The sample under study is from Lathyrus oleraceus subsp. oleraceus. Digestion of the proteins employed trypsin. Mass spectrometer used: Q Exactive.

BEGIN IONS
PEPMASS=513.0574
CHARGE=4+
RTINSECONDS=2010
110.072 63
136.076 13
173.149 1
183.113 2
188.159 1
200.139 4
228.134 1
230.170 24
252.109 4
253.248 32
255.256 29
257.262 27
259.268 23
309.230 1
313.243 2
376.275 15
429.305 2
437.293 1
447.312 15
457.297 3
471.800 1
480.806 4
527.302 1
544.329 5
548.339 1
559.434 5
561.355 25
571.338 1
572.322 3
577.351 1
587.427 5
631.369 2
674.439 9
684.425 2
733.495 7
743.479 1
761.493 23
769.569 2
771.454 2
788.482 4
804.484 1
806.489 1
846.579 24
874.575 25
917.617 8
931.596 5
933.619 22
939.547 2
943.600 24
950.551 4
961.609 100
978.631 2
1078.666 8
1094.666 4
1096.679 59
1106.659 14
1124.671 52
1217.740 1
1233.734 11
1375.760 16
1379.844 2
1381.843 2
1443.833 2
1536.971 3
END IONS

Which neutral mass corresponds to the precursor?
The expression (m/z − 1.00728) × 4 evaluates to 2048.200 Da.

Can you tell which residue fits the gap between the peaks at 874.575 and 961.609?
The two peaks differ by 87.034; this matches serine (S), residue mass 87.032.

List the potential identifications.
[TMT6plex]-K[TMT6plex]SSISYHNINAK[TMT6plex] - high

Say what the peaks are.
110.072 Imm-H | 136.076 Imm-Y | 200.139 int(NI-28) | 228.134 int(NI) | 230.170 whole tag | 252.109 int(HN) | 376.275 y1 | 429.305 y2-18 | 447.312 y2 | 544.329 y3-17 | 559.434 a1 | 561.355 y3 | 587.427 b1 | 631.369 b7(2+) | 674.439 y4 | 733.495 a3 | 743.479 b3-18 | 761.493 b3 | 771.454 y5-17 | 788.482 y5 | 846.579 a4 | 874.575 b4 | 933.619 a5 | 943.600 b5-18 | 961.609 b5 | 1096.679 a6 | 1106.659 b6-18 | 1124.671 b6 | 1375.760 b8